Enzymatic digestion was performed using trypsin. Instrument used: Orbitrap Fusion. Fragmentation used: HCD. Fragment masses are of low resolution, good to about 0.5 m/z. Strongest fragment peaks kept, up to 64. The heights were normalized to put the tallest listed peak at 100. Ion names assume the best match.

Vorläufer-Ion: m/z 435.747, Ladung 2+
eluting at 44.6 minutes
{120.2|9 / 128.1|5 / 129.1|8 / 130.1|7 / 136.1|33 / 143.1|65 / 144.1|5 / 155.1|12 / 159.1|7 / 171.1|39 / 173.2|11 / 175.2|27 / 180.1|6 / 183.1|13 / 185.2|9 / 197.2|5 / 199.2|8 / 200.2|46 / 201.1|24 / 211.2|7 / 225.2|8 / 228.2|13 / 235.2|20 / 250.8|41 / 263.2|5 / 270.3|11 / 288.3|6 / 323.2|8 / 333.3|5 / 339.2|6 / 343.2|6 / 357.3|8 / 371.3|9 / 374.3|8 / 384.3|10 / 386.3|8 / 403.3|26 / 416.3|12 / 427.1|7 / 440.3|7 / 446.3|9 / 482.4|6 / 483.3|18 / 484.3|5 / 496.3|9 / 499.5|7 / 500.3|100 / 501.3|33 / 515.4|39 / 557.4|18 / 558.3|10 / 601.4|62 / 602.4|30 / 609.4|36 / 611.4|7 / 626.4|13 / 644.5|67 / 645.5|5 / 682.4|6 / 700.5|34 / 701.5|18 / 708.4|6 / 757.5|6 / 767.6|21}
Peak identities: 143.1 -> a2 | 171.1 -> b2 | 175.2 -> y1 | 250.8 -> y4 2+ | 270.3 -> b3 | 371.3 -> b4 | 386.3 -> y3-NH3 | 403.3 -> y3 | 440.3 -> a5 | 483.3 -> y4-NH3 | 484.3 -> y4-NH3 iso1 | 500.3 -> y4 | 501.3 -> y4 iso1 | 601.4 -> y5 | 602.4 -> y5 iso1 | 682.4 -> y6-H2O | 700.5 -> y6 | 701.5 -> y6 iso1
Leading candidate: GLVTPPMR [almost certain, 99%]
Chemical formula: C38H67N11O10S
Calculated monoisotopic mass: 869.4793 Da
Share of listed intensity explained: 47%
Cleavages seen: 5 of 7
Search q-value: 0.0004
Observed mass: 869.479 Da